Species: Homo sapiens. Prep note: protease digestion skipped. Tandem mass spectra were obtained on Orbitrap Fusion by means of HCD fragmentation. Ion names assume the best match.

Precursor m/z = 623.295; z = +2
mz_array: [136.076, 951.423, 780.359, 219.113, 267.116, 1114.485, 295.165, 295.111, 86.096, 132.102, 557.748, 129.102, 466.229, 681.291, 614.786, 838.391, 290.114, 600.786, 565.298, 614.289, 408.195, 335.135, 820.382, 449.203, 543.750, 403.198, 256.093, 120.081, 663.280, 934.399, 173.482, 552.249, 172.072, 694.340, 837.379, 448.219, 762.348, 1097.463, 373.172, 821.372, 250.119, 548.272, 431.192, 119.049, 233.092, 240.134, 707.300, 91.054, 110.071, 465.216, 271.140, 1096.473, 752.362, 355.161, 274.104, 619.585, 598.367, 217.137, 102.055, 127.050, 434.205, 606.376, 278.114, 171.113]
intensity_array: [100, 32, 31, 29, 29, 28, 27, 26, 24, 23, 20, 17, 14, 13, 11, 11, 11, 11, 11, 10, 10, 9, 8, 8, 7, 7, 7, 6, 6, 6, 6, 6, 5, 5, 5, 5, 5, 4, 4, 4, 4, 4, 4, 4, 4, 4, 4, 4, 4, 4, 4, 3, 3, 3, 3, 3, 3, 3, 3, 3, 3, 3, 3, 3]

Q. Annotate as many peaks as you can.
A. 86.096 (imm L/I), 102.055 (imm E), 132.102 (y1), 136.076 (imm Y), 171.113 (internal-IG), 172.072 (internal-GN), 250.119 (internal-NY-CO), 256.093 (internal-GSE-H2O), 267.116 (a2), 271.140 (internal-VGN), 274.104 (internal-GSE), 278.114 (internal-NY), 295.111 (b2), 295.165 (y2), 335.135 (internal-GNY), 373.172 (internal-GSEV), 408.195 (b3), 434.205 (internal-VGNY), 448.219 (y4-H2O), 449.203 (y4-NH3), 465.216 (b4), 466.229 (y4), 548.272 (y5-NH3), 552.249 (b5), 565.298 (y5), 614.289 (precursor-H2O++), 614.786 (precursor-NH3++), 663.280 (b6-H2O), 681.291 (b6), 694.340 (y6), 752.362 (a7), 762.348 (b7-H2O), 780.359 (b7), 820.382 (y8-H2O), 821.372 (y8-NH3), 837.379 (b8), 838.391 (y8), 934.399 (b9-NH3), 951.423 (b9), 1096.473 (b10-H2O), 1097.463 (b10-NH3), 1114.485 (b10)

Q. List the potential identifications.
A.
1. YMIGSEVGNYL (confidence 99%)